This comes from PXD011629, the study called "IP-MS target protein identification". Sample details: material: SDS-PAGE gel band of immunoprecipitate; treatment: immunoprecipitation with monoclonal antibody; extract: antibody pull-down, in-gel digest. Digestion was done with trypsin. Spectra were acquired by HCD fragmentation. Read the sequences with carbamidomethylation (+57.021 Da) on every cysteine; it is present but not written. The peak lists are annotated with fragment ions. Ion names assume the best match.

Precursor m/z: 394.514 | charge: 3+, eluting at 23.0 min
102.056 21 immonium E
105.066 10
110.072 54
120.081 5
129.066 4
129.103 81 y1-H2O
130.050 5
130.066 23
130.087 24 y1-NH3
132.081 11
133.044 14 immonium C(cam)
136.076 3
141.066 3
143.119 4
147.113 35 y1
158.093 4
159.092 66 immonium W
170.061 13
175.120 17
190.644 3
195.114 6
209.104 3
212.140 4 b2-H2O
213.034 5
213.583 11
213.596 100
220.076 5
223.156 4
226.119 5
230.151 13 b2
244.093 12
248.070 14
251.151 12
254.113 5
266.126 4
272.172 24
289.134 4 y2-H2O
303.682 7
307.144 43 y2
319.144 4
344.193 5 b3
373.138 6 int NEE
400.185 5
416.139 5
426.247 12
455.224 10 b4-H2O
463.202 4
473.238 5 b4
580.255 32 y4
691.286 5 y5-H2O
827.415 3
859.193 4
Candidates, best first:
* TKNEEWSCK, probability 0.99
Modifications: only the fixed ones
Elemental formula: C49H76N14O18S
Theoretical neutral mass: 1180.5183 Da
Matched intensity: 47%
Bond coverage: 6 of 8
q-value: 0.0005
Species: Homo sapiens
Measured neutral mass: 1180.520 Da
Stretches of unproven order: T1-K2, W6-S7